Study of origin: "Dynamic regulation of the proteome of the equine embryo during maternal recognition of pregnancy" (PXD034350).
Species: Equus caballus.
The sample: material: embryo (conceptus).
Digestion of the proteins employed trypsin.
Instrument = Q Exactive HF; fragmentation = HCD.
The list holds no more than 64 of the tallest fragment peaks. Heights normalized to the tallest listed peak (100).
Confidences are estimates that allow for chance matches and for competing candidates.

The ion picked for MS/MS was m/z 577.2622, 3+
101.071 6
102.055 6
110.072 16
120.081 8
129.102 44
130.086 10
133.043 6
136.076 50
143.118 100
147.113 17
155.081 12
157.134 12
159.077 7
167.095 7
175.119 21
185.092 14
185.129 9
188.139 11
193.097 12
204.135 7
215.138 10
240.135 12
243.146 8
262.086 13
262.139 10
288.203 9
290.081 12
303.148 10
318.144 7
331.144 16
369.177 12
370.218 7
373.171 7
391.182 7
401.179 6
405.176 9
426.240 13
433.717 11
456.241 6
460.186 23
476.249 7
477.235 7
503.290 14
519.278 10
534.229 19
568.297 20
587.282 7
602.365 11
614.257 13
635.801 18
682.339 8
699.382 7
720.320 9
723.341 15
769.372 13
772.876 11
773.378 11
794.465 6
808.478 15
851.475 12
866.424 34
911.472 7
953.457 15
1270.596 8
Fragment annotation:
102.06 immonium E
129.10 y1-H2O
130.09 y1-NH3
133.04 immonium C(cam)
136.08 immonium Y
143.12 a1
147.11 y1
155.08 internal-PG
185.09 internal-SP
262.09 internal-C[Carbamidomethyl]E-CO
262.14 y2
290.08 internal-C[Carbamidomethyl]E
303.15 a2
318.14 internal-PGY
331.14 b2
373.17 y3-H2O
391.18 y3
405.18 internal-PGYS
433.72 y7++
460.19 b3
476.25 internal-PSYK
477.24 y8++
519.28 y4
614.26 b5
635.80 y11++
682.34 y5
720.32 internal-PSYKED
769.37 y6
866.42 y7
953.46 y8
1270.60 y11
Shortlist:
1. [Carbamidomethyl]-IC[Carbamidomethyl]EPGYSPSYKEDK, 90%
Mods: carbamidomethylation on the N-terminus and carbamidomethylation on C2 | Theoretical neutral mass: 1728.7665 Da | Mass error: -1.0 ppm | Residues the ladder does not order: I1-C2, P4-G5